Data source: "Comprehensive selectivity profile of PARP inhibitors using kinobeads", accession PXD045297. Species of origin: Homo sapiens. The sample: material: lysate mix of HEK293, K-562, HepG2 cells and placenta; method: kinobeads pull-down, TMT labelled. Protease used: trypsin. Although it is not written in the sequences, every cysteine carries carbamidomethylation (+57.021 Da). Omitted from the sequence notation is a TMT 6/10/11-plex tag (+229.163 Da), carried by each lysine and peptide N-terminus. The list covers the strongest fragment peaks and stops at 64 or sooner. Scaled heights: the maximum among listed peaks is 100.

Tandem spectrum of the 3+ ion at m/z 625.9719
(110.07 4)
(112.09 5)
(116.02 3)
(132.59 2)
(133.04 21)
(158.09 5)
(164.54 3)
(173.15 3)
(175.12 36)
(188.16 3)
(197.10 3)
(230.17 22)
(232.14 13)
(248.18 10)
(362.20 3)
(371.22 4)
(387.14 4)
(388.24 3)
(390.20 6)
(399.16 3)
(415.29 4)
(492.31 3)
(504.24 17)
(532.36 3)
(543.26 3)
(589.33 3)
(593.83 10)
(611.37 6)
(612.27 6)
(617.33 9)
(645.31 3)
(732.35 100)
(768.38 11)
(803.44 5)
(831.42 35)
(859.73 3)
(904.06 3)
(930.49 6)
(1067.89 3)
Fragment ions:
| m/z | ion |
|---|---|
| 112.09 | Imm-R-17 |
| 133.04 | Imm-C(cam) |
| 158.09 | y1-17 |
| 175.12 | y1 |
| 230.17 | cleaved tag |
| 362.20 | a1 |
| 371.22 | y3-17 |
| 387.14 | int CPE |
| 388.24 | y3 |
| 390.20 | b1 |
| 504.24 | b2 |
| 543.26 | y5-17 |
| 589.33 | a3 |
| 612.27 | int PEGDGR |
| 617.33 | b3 |
| 732.35 | b4 |
| 768.38 | y7-18 |
| 831.42 | b5 |
| 930.49 | b6 |
What it could be:
  CNIDVVCPEGDGRR (prob. 99%)
Modified residues: only the fixed ones
Calculated mass: 1874.8930 Da
Precursor error: +0.5 ppm
Share of listed intensity explained: 77%
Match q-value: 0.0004
Taxon: Achromobacter lyticus
Measured neutral mass: 1874.894 Da
Termini: one end was not made by the enzyme